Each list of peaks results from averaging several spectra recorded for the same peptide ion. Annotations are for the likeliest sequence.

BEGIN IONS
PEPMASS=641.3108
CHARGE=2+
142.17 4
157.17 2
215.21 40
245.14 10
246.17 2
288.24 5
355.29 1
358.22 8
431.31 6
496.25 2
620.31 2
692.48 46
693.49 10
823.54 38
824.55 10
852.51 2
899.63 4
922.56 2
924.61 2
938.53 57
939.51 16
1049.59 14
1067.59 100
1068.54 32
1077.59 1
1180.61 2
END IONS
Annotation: 157.17 (y1-H2O), 215.21 (b2), 288.24 (y2), 431.31 (a4), 692.48 (y6), 693.49 (y6 M+1), 823.54 (y7), 824.55 (y7 M+1), 852.51 (b7), 938.53 (y8), 939.51 (y8 M+1), 1049.59 (y9-H2O), 1067.59 (y9), 1068.54 (y9 M+1), 1180.61 (y10)
Candidate: TLEDMFDAAIR (99%)
From protein: Dihydroflavonol 4-reductase (A1, P51108)
Taxon: Zea mays
Residues the ladder does not order: F6-D7, I10-R11

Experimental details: Sampled organism(s): Zea mays. Fragmentation method: HCD. MS2 resolution: low (0.5 m/z tolerance).